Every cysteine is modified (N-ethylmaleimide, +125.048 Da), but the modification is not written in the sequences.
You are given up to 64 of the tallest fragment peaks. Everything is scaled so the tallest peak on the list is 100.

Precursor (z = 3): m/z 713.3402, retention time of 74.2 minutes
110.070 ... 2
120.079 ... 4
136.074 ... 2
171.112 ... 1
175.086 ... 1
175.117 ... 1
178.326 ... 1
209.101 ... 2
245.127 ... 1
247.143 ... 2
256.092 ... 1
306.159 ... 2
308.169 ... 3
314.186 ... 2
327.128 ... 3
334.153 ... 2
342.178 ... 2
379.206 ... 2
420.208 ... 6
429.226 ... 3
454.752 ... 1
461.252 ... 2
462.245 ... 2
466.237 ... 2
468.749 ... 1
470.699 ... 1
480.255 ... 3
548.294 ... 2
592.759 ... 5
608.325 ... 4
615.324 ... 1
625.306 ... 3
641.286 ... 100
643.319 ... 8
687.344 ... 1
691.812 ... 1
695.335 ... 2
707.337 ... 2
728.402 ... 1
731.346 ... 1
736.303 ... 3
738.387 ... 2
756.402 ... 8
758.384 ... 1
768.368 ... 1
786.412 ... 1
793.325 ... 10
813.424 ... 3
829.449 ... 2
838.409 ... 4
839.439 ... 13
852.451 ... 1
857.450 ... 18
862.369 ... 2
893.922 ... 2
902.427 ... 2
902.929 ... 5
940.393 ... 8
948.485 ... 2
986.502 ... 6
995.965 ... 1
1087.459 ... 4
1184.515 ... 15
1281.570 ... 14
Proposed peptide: HAVATYLTPPFFGSNDGMGR (99%)
Mods: none
Formula: C96H140N26O28S
Mass error: -3.0 ppm
Cleavages seen: 13 of 19
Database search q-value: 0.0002
Neutral mass: 2136.999 Da
Order not fixed by the main ion series: H1-A2, S14-G19
What each peak is: 641.286: y12 2+ | 857.450: b8 | 1184.515: y11 | 1281.570: y12 | 839.439: b8-H2O | 793.325: y8 | 756.402: b7 | 643.319: b6 | 940.393: y9 | 592.759: y11 2+ | 120.079: immonium F | 1087.459: y10 | 480.255: b5 | 308.169: b3 | 625.306: b6-H2O | 736.303: y7 | 429.226: b8 2+ | 209.101: b2 | 829.449: a8 | 342.178: int(PPF) | 379.206: b4 | 462.245: b5-H2O | 707.337: precursor-H2O 3+ | 136.074: immonium Y | 110.070: immonium H | 738.387: b7-H2O | 691.812: y13 2+ | 245.127: int(PF) | 468.749: b9-H2O 2+ | 615.324: a6 | 175.117: y1 | 470.699: y9 2+ | 171.112: int(AV) | 728.402: a7

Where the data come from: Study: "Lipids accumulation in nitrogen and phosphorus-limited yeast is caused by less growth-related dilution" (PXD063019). Organisms in this study: Yarrowia lipolytica and Rhodotorula toruloides. Recorded for this sample: strain: IFO0880; material: cells; method: label-free data-dependent acquisition, Orbitrap Fusion Lumos. Digestion enzyme: trypsin. Precursor fragmentation: HCD.